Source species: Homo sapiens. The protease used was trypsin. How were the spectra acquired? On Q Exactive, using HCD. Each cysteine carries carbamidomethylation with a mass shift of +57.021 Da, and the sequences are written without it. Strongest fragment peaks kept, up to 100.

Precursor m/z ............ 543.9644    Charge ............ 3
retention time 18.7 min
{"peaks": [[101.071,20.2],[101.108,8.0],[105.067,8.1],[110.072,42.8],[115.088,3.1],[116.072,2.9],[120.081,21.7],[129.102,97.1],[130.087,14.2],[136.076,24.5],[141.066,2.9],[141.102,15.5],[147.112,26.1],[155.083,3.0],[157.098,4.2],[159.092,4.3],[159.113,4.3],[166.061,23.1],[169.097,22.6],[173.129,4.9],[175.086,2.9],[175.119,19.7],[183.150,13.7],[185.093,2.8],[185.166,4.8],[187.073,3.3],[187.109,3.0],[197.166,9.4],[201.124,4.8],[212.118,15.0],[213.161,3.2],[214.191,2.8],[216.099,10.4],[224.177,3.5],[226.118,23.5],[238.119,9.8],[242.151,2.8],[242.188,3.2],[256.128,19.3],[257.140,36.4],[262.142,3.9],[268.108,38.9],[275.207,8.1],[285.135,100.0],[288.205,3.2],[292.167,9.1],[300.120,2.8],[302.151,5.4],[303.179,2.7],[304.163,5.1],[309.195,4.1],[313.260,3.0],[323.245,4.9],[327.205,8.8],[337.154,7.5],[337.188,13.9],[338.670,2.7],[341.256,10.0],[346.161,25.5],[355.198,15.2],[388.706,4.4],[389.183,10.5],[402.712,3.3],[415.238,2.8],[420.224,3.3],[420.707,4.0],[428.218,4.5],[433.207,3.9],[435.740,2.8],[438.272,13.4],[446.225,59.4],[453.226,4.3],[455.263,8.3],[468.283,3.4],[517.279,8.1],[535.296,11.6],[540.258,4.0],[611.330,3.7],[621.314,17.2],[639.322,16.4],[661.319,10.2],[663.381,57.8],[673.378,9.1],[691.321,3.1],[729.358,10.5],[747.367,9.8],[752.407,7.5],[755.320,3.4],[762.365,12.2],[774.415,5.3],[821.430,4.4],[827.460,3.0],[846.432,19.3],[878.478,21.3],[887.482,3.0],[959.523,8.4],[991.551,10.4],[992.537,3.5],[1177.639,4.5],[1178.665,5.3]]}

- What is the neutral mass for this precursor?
  It is 1628.871 Da, since (m/z − 1.00728) × 3 gives that value.

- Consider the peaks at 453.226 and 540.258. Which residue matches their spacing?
  The two peaks differ by 87.032; this matches serine (S), residue mass 87.032.

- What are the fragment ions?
  101.07 imm. Q, 101.11 imm. K, 110.07 imm. H, 120.08 imm. F, 129.10 y1-H2O, 130.09 y1-NH3, 136.08 imm. Y, 147.11 y1, 238.12 int(PAS-H2O), 256.13 int(PAS), 257.14 a2, 275.21 y2, 285.14 b2, 355.20 int(PASV), 389.18 int(PQY), 420.22 b8++, 438.27 y3, 453.23 b4, 468.28 int(PASVL), 517.28 int(PQYK), 540.26 b5, 611.33 a6, 621.31 b6-H2O, 639.32 b6, 663.38 y5, 673.38 y12++, 752.41 b7, 774.42 y6-NH3, 821.43 b8-H2O, 878.48 y7, 991.55 y8, 1177.64 y10

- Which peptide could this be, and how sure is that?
  FHPASVLSQPQYKK (prob. 99%)

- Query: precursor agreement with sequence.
  That is an error of +2.4 ppm, since the calculated m/z is 543.9631.

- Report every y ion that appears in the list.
  y1, y2, y3, y5, y7, y8, y10 and y12.